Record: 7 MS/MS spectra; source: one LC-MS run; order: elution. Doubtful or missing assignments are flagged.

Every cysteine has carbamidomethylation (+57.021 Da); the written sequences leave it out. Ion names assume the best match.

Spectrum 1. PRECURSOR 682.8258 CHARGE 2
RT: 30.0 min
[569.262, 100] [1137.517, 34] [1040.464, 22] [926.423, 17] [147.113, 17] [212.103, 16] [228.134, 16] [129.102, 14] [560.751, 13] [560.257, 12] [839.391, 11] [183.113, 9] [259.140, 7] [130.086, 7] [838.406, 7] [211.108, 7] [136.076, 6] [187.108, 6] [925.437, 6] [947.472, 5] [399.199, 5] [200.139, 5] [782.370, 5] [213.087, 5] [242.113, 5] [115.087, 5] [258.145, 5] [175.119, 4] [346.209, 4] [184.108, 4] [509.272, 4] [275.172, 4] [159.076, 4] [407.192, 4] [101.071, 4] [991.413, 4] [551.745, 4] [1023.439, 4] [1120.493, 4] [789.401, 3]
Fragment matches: 569.262 y11(2+), 1137.517 y11, 1040.464 y10, 926.423 y9, 147.113 y1, 212.103 int NP, 228.134 b2, 129.102 y1-18, 560.751 y11-17(2+), 560.257 y11-18(2+), 839.391 y8, 130.086 y1-17, 211.108 b2-17, 136.076 imm(Y), 200.139 a2, 782.370 y7, 258.145 y2-17, 346.209 y3, 184.108 int NP-28, 509.272 y4, 275.172 y2, 159.076 int GT, 101.071 imm(Q), 1023.439 y10-17, 1120.493 y11-17
Best match: INPNSGGTN(deam)YAQK
Probability correct: 0.98
Also possible: none in contention
Modified residues: deamidation on N9
Mass error: +0.2 ppm
Backbone bonds with an ion: 9 of 12
Protein: Immunoglobulin heavy variable 1-2 (IGHV1-2, P23083)

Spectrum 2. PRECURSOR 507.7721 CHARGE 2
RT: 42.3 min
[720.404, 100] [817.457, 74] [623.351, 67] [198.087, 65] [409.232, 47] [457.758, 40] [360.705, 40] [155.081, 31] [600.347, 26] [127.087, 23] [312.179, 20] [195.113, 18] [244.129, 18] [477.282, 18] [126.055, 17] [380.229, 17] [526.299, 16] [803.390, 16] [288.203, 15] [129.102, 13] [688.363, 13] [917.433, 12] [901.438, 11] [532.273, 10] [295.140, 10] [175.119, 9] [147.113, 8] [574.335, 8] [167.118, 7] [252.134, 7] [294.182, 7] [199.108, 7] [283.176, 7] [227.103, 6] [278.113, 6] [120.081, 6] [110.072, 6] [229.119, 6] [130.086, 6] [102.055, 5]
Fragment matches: 720.404 y7, 817.457 y8, 623.351 y6, 198.087 b2, 409.232 y8(2+), 457.758 y9(2+), 360.705 y7(2+), 155.081 int PG, 127.087 int PG-28, 312.179 y6(2+), 195.113 int PP, 526.299 y5, 129.102 y1-18, 295.140 b3, 147.113 y1, 167.118 int PP-28, 252.134 int PPG, 130.086 y1-17
Best match: (carb)-GPPPPPGQPK
Probability correct: 0.99
Also possible: none in contention
Modified residues: carbamylation on the N-terminus
Mass error: +0.2 ppm
Backbone bonds with an ion: 6 of 9

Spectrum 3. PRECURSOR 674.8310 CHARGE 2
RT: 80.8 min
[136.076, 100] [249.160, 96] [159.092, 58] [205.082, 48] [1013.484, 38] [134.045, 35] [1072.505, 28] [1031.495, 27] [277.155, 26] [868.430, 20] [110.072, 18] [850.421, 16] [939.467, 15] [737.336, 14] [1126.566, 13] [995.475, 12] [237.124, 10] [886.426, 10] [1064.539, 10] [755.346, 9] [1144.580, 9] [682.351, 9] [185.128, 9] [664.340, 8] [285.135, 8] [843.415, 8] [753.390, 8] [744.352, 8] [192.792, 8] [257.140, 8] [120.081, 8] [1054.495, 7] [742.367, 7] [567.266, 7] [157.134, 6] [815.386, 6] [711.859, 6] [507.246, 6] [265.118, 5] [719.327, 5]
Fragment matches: 136.076 imm(Y), 249.160 a2, 159.092 imm(W), 205.082 y2, 1013.484 b9-18, 134.045 y1, 1072.505 y10, 1031.495 b9, 277.155 b2, 110.072 imm(H), 1126.566 b10-18, 886.426 y9, 1144.580 b10, 185.128 int LA, 843.415 b7, 744.352 y7, 1054.495 y10-18, 742.367 b6, 157.134 int LA-28, 815.386 y8, 507.246 b9-18(2+)
Best match: YLWAAHTSTLAD
Probability correct: 0.99
Also possible: none in contention
Modified residues: none
Mass error: +1.1 ppm
Backbone bonds with an ion: 9 of 11
Protein: Protein LEG1 homolog (LEG1, Q6P5S2)

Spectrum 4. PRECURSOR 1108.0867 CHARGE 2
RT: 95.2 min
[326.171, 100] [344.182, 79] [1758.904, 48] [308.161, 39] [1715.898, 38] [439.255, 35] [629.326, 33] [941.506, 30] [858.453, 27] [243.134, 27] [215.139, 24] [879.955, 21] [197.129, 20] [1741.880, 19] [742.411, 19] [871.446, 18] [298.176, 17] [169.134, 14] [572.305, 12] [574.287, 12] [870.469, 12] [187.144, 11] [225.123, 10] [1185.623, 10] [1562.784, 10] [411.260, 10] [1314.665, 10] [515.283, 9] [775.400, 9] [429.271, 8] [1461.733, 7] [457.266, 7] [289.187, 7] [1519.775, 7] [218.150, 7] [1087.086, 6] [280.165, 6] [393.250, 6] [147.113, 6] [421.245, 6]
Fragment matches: 326.171 b3-18, 344.182 b3, 1758.904 y17, 439.255 b4-18, 629.326 y7, 941.506 y10, 243.134 b2, 215.139 a2, 879.955 y17(2+), 197.129 int PV, 1741.880 y17-17, 742.411 y8, 871.446 y17-17(2+), 298.176 int PVT, 169.134 int PV-28, 572.305 y6, 574.287 int PVTFE, 870.469 y9, 225.123 b2-18, 1185.623 y12, 1562.784 y15, 411.260 int TIPV, 1314.665 y13, 515.283 y5, 429.271 a4, 1461.733 y14, 457.266 b4, 289.187 y3, 218.150 y2, 280.165 int PVT-18, 147.113 y1
Best match: EITIPVTFESR(cit)AQLGGPEAAK
Probability correct: 0.50
Also possible: EITIPVTFESRAQ(deam)LGGPEAAK, 0.45
Protein: Heat shock protein beta-1 (HSPB1, P04792)

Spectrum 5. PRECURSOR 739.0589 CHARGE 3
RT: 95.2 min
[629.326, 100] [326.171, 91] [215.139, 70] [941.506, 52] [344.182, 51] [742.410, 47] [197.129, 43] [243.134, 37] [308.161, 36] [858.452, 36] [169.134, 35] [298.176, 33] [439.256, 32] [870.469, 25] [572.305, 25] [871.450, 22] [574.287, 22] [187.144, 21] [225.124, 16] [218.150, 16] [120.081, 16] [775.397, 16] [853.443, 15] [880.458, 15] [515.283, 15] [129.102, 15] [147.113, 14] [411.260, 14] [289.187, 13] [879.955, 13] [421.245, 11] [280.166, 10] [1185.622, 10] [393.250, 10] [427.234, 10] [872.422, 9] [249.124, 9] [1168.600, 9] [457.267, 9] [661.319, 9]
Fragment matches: 629.326 y7, 326.171 b3-18, 215.139 a2, 941.506 y10, 344.182 b3, 742.410 y8, 197.129 int PV, 243.134 b2, 169.134 int PV-28, 298.176 int PVT, 439.256 b4-18, 870.469 y9, 572.305 y6, 871.450 y17-17(2+), 574.287 int PVTFE, 225.124 b2-18, 218.150 y2, 120.081 imm(F), 853.443 y9-17, 880.458 y17(2+) isotope, 515.283 y5, 129.102 y1-18, 147.113 y1, 411.260 int TIPV, 289.187 y3, 879.955 y17(2+), 280.166 int PVT-18, 1185.622 y12, 249.124 int TF, 1168.600 y12-17, 457.267 b4, 661.319 int PVTFES
Best match: EITIPVTFESR(cit)AQLGGPEAAK
Probability correct: 0.55
Also possible: EITIPVTFESRAQ(deam)LGGPEAAK, 0.45
Protein: Heat shock protein beta-1 (HSPB1, P04792)

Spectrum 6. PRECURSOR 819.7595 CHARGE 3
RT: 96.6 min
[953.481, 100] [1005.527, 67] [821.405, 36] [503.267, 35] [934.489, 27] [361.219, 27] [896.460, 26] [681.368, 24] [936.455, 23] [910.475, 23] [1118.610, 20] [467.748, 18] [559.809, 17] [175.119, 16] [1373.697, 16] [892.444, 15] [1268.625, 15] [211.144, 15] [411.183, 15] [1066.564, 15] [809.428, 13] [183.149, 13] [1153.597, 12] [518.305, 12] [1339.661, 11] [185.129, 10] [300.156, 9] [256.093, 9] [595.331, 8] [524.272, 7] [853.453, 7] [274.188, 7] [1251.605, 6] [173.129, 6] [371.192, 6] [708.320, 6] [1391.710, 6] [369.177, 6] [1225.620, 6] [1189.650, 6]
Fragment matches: 953.481 y8, 1005.527 b10, 821.405 b8, 934.489 b9, 361.219 y3, 896.460 y7, 681.368 y5, 936.455 y8-17, 1118.610 b11, 175.119 y1, 1373.697 b14-18, 1268.625 y11, 211.144 b2, 1066.564 y9, 809.428 y6, 183.149 a2, 1153.597 y10, 518.305 y4, 1339.661 y12, 185.129 int AL, 300.156 int LAD, 524.272 b5, 274.188 y2, 1251.605 y11-17, 371.192 int ALAD, 1391.710 b14, 1189.650 b12
Best match: IPPTDPEALALADSLGSQYR(cit)SVR
Probability correct: 0.99
Also possible: none in contention
Modified residues: citrullination on R20
Mass error: +0.8 ppm
Backbone bonds with an ion: 17 of 22
Protein: Periplakin (PPL, O60437)

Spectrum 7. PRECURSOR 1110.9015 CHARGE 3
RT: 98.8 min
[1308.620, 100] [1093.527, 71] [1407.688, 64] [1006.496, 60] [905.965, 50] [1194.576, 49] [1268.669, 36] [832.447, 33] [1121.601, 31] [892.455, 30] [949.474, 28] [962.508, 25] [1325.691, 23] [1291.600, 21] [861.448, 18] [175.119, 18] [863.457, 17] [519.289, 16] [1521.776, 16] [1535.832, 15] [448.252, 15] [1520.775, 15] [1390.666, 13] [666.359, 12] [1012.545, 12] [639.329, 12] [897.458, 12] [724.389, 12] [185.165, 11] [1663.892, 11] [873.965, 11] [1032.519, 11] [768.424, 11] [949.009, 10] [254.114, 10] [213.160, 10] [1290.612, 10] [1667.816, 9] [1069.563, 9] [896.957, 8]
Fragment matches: 1308.620 y13, 1093.527 y11, 1407.688 y14, 1006.496 y10, 905.965 b16(2+), 1194.576 y12, 1268.669 b11, 832.447 b15(2+), 1121.601 b10, 892.455 y8, 949.474 y9, 962.508 b17(2+), 1325.691 b12, 1291.600 y13-17, 861.448 b8, 175.119 y1, 519.289 y5, 1521.776 y28-17(2+), 1535.832 b14, 448.252 y4, 1520.775 y15, 1390.666 y14-17, 666.359 y6, 897.458 b16-17(2+), 724.389 b7, 185.165 int IV-28, 1663.892 b15, 768.424 b14(2+), 254.114 b3-18, 213.160 int IV, 1290.612 y13-18, 1667.816 y16, 896.957 b16-18(2+)
Best match: PSSPELLHFLFGPLQM(ox)IVNTSGGPEFASSVR
Probability correct: 0.99
Also possible: none in contention
Modified residues: oxidation on M16
Mass error: +2.2 ppm
Backbone bonds with an ion: 19 of 30
Protein: Epidermal growth factor receptor kinase substrate 8-like protein 1 (EPS8L1, Q8TE68)

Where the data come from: Sampled organism(s): Homo sapiens. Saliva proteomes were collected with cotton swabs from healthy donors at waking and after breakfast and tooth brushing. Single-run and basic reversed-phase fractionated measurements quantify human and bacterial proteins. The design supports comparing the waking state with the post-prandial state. Sample details: material: saliva; clinical group: healthy; fraction: 6. The spectra were recorded with HCD fragmentation.